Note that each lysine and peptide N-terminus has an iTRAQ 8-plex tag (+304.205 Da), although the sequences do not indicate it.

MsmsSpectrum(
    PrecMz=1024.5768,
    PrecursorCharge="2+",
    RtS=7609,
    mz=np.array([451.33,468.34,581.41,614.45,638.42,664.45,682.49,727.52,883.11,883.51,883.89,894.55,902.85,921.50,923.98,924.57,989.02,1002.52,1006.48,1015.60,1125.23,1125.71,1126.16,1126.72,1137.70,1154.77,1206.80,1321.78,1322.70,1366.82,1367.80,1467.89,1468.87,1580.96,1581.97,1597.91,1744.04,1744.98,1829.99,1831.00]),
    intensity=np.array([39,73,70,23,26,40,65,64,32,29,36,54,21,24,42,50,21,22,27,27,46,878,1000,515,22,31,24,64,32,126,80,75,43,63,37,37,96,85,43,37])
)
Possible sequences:
* YITPDQLADLYK (0.99)
Elemental formula: C81[13C]14H150N20[15N]2O27; Calculated mass: 2047.1451 Da; Precursor mass error: -3.0 ppm; Explained intensity: 24%; Bonds covered: 8 of 11; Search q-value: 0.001; Protein: Alpha-enolase (Eno1, P17182); Protein's organism: Mus musculus; Neutral mass: 2047.139 Da; Residues the ladder does not order: P4-D5, Q6-A8
Explained peaks: y1 at 451.33; b1 at 468.34; b2 at 581.41; y2 at 614.45; b3-H2O at 664.45; b3 at 682.49; y3 at 727.52; b5 at 894.55; parent-H2O^2 at 1015.60; y7-NH3 at 1137.70; y7 at 1154.77; b8 at 1206.80; b9 at 1321.78; b9 13C at 1322.70; y9 at 1366.82; y9 13C at 1367.80; y10 at 1467.89; y10 13C at 1468.87; b11 at 1597.91

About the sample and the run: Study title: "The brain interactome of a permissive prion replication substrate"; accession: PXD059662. The sample material stems from Mus musculus. Recorded for this sample: material: brain; treatment: in vivo formaldehyde crosslinking (transcardiac perfusion); extract: anti-PrP immunoprecipitation eluate (HuM-D18 Fab), tryptic peptides. Proteolysis: trypsin. Fragmentation by CID; spectra measured on Orbitrap Fusion. Expect fragment mass errors of up to 0.5 m/z.